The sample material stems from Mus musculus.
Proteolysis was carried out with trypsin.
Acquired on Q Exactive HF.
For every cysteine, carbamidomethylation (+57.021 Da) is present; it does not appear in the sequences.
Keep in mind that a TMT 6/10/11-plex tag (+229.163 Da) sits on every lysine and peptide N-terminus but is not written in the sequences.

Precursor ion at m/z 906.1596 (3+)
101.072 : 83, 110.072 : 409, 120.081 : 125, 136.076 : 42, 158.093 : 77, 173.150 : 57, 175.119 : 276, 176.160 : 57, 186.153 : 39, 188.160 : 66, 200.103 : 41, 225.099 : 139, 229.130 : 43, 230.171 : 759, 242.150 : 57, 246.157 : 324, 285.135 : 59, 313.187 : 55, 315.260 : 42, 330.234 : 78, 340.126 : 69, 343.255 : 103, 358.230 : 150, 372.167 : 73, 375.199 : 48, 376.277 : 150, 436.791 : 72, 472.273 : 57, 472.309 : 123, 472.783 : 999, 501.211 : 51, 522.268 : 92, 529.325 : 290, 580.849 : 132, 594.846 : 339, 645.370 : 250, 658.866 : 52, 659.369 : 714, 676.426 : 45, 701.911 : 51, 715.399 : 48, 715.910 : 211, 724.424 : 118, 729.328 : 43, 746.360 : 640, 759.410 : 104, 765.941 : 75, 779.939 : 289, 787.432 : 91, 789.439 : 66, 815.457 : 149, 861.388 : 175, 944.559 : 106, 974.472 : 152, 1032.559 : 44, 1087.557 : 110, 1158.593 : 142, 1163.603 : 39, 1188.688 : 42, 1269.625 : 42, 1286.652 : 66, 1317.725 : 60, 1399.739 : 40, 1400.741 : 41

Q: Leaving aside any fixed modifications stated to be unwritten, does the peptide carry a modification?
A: No, nothing to report.

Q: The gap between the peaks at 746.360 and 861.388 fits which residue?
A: With a residue mass of 115.027, aspartate (D) matches the gap of 115.028.

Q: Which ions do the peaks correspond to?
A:
* 175.119 = y1+ +R
* 246.157 = y2+ +A
* 375.199 = y3+ +E
* 522.268 = y4+ +F
* 746.360 = y6+ +SH
* 861.388 = y7+ +D
* 974.472 = y8+ +I
* 1087.557 = y9+ +L
* 1158.593 = y10+ +A
* 1286.652 = y11+ +Q
* 1399.739 = y12+ +L
* 358.230 = b1+ +Q
* 472.273 = b2+ +N
* 944.559 = b4+ +KD
* 472.783 = b4++
* 529.325 = b5++ +L
* 1188.688 = b6+ +M
* 594.846 = b6++
* 1317.725 = b7+ +E
* 659.369 = b7++
* 715.910 = b8++ +L
* 779.939 = b9++ +Q
* 815.457 = b10++ +A
* 158.093 = y1-NH3+
* 229.130 = y2-NH3+
* 729.328 = y6-NH3+
* 1269.625 = y11-NH3+
* 330.234 = a1+
* 200.103 = internal QA
* 225.099 = internal SH
* 242.150 = internal LQ
* 285.135 = internal HF
* 313.187 = internal LQA
* 340.126 = internal DSH
* 372.167 = internal SHF
* 472.309 = internal NK
* 501.211 = internal SHFE
* 101.072 = imm(Q)
* 110.072 = imm(H)
* 120.081 = imm(F)
* 230.171 = whole tag
* 1400.741 = y12+ isotope

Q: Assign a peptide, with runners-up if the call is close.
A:
#1 QNKDLMELQALIDSHFEAR | 99%